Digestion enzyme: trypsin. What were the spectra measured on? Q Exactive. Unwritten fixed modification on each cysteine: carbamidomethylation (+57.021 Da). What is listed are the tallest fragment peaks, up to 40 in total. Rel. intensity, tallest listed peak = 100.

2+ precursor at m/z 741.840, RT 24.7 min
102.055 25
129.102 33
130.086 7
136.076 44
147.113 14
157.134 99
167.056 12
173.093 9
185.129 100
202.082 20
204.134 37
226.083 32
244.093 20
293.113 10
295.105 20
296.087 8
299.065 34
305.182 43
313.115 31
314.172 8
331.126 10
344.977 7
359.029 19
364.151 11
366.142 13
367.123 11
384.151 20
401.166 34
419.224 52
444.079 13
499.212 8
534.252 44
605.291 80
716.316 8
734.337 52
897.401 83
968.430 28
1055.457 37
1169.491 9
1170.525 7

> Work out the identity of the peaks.
147.11: y1 +K
204.13: y2 +G
305.18: y3 +T
419.22: y4 +N
534.25: y5 +D
605.29: y6 +A
734.34: y7 +E
897.40: y8 +Y
968.43: y9 +A
1055.46: y10 +S
185.13: b2 +LA
314.17: b3 +E
129.10: y1-H2O
130.09: y1-NH3
716.32: y7-H2O
157.13: a2
202.08: int. NS
226.08: int. EN-H2O
244.09: int. EN
293.11: int. YE
313.12: int. ENS-H2O
331.13: int. ENS
364.15: int. AYE
102.06: Imm-E
136.08: Imm-Y

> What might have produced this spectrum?
- LAENSAYEADNTGK (confidence 99%)